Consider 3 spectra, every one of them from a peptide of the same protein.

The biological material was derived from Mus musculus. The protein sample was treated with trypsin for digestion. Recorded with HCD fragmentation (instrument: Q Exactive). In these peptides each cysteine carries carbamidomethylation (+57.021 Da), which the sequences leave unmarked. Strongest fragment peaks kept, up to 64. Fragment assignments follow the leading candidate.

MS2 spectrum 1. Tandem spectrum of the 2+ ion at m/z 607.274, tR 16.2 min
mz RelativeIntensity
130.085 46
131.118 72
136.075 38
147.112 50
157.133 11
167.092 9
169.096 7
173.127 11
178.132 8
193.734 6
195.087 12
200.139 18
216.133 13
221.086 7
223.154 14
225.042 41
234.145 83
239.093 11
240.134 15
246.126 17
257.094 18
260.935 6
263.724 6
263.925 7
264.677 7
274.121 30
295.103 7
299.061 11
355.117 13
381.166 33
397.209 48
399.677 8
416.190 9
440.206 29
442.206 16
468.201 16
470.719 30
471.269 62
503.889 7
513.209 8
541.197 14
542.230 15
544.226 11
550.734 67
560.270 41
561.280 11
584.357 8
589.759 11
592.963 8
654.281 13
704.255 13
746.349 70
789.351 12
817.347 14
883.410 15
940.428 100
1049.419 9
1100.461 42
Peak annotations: {"y1 +K": 147.112, "y2 +S": 234.145, "y3 +Y": 397.209, "y4 +Y": 560.270, "y5 +W": 746.349, "y6 +H": 883.410, "y6^2": 442.206, "y7 +G": 940.428, "y7^2": 470.719, "y8 +C": 1100.461, "y8^2": 550.734, "b2 +LC": 274.121, "b4 +GH": 468.201, "b5 +W": 654.281, "b6 +Y": 817.347, "y1-NH3": 130.085, "y2-H2O": 216.133, "b8-H2O": 1049.419, "a2": 246.126, "a4": 440.206, "a6": 789.351, "internal GH-CO": 167.092, "internal GH": 195.087, "internal CGH": 355.117, "internal GHW": 381.166, "internal WYY": 513.209, "internal CGHW": 541.197, "internal GHWY": 544.226, "Y immonium": 136.075}
Assignment: LCGHWYYSK (confident)

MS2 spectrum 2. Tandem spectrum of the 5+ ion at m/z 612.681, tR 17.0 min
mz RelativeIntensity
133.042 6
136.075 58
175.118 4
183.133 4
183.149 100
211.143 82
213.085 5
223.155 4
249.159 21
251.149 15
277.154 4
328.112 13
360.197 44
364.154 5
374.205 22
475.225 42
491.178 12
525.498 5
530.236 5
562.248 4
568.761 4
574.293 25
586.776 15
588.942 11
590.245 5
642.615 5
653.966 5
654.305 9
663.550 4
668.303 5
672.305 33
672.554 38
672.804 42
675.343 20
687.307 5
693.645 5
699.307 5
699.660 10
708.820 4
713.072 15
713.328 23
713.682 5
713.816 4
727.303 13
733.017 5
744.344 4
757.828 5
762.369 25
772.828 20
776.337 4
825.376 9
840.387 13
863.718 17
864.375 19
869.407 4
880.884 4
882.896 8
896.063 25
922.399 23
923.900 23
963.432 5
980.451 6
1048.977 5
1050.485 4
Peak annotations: {"y1 +R": 175.118, "y3 +GQ": 360.197, "y4 +D": 475.225, "y5 +V": 574.293, "y6 +T": 675.343, "y7 +S": 762.369, "y8 +C": 922.399, "y9^2 +H": 530.236, "y10^2 +L": 586.776, "y13^2 +PCD": 772.828, "y16^2 +SSK": 923.900, "y17^2 +I": 980.451, "y17^3": 653.966, "y18^2 +H": 1048.977, "y18^3": 699.660, "y21^3 +DYV": 825.376, "y22^3 +D": 863.718, "y23^3 +P": 896.063, "b2 +PL": 211.143, "b3 +Y": 374.205, "b7": 864.375, "b8 +V": 963.432, "b18^3": 713.328, "a2": 183.149, "internal PD": 213.085, "internal HI-CO": 223.155, "internal LY-CO": 249.159, "internal HI": 251.149, "internal LY": 277.154, "internal PDD": 328.112, "internal YPDD": 491.178, "internal PDDYV": 590.245, "internal PDDYVH": 727.303, "C(cam) immonium": 133.042, "Y immonium": 136.075, "y17^3 isotope": 654.305}
Assignment: PLYPDDYVHISSKPCDLHCSTVDGQR (confident)

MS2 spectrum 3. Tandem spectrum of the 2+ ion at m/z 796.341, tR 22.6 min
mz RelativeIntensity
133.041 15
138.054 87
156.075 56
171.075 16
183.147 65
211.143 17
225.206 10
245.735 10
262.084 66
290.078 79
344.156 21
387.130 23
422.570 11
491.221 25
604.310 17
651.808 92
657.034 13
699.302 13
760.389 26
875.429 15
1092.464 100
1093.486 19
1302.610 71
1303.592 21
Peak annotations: {"y1 +H": 156.075, "y3 +ST": 344.156, "y4 +F": 491.221, "y5 +L": 604.310, "y7 +GV": 760.389, "y8 +D": 875.429, "y10 +GC": 1092.464, "y12 +PI": 1302.610, "y12^2": 651.808, "b2 +CE": 290.078, "b3 +P": 387.130, "a1": 133.041, "a2": 262.084, "internal PI-CO": 183.147, "internal PI": 211.143}
Assignment: CEPIGCDGVLFSTH (confident)

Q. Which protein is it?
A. ADAMTS-like protein 2 (Adamtsl2, Q7TSK7).

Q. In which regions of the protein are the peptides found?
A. PLYPDDYVHISSKPCDLHCSTVDGQR (134-159), CEPIGCDGVLFSTH (185-198), LCGHWYYSK (938-946).

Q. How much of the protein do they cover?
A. In residues: 49 of 957, or 5%.